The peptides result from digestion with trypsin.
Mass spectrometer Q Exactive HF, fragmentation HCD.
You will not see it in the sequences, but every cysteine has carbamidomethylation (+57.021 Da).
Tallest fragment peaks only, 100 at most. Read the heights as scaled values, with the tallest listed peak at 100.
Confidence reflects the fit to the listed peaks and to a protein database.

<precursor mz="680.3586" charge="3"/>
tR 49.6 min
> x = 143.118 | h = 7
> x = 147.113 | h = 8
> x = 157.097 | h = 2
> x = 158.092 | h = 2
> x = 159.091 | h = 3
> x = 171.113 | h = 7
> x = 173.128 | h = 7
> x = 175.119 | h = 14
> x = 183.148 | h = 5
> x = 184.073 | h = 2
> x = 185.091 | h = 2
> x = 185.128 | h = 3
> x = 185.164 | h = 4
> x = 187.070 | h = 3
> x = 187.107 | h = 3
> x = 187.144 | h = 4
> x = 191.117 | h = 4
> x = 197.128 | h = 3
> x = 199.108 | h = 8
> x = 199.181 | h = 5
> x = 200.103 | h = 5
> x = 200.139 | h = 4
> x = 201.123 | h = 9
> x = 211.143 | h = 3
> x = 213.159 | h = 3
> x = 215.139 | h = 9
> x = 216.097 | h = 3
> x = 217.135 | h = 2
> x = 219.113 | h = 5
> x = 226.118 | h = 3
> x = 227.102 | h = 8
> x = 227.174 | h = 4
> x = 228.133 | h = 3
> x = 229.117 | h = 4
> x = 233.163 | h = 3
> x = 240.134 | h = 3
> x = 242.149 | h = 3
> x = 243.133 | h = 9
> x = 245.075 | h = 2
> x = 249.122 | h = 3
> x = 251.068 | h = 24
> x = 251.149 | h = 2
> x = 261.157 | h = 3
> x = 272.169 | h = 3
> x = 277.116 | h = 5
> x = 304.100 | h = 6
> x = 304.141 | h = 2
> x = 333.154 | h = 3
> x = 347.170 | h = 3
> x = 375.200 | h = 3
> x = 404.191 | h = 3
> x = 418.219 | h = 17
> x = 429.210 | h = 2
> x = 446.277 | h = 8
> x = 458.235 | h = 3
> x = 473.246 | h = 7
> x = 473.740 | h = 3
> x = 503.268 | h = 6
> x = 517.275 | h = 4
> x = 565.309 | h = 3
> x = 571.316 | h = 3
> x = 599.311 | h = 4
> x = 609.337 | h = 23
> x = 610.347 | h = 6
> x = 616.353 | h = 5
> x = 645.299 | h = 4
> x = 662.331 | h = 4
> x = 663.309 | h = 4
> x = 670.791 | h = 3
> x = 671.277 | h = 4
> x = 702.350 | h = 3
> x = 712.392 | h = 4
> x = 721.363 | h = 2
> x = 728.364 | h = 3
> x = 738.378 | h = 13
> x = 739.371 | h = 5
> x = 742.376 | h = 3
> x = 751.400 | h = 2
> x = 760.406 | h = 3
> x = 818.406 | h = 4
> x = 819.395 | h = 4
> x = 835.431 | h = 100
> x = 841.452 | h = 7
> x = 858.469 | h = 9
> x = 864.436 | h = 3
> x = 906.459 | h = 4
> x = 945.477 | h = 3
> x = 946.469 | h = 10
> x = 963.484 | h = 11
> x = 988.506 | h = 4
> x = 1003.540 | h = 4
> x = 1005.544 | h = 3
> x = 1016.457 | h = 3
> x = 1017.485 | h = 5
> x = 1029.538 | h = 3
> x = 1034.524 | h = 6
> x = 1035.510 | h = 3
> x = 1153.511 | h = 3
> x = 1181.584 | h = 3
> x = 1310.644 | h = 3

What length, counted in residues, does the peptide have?
The peptide is 18 residues long.

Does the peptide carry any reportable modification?
The answer is no.

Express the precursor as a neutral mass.
Multiplying (m/z − 1.00728) by 3 gives a neutral mass of 2038.054 Da.

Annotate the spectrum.
175.12: y1, 446.28: y4, 609.34: y5, 738.38: y6, 835.43: y7, 418.22: y7(2+), 963.48: y8, 1034.52: y9, 1181.58: y10, 1310.64: y11, 171.11: b2, 242.15: b3, 503.27: b5, 616.35: b6, 858.47: b8, 1005.54: b9, 158.09: y1-NH3, 721.36: y6-NH3, 818.41: y7-NH3, 945.48: y8-H2O, 946.47: y8-NH3, 473.25: y8-H2O(2+), 473.74: y8-NH3(2+), 1017.49: y9-NH3, 760.41: y13-NH3(2+), 599.31: b6-NH3, 712.39: b7-NH3, 841.45: b8-NH3, 988.51: b9-NH3, 143.12: a2, 185.13: internal-AL, 191.12: internal-FA-CO, 199.11: internal-PE-CO, 199.18: internal-LL-CO, 200.10: internal-AQ, 215.14: internal-LE-CO, 219.11: internal-FA, 226.12: internal-QP, 227.10: internal-PE, 227.17: internal-LL, 243.13: internal-LE, 333.15: internal-ANF, 347.17: internal-FAQ, 375.20: internal-NFL, 404.19: internal-AANF

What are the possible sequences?
#1 VAANFLLEFAQPEYSALR (high, 99%)

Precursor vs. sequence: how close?
That is an error of +0.8 ppm, since the calculated m/z is 680.3581.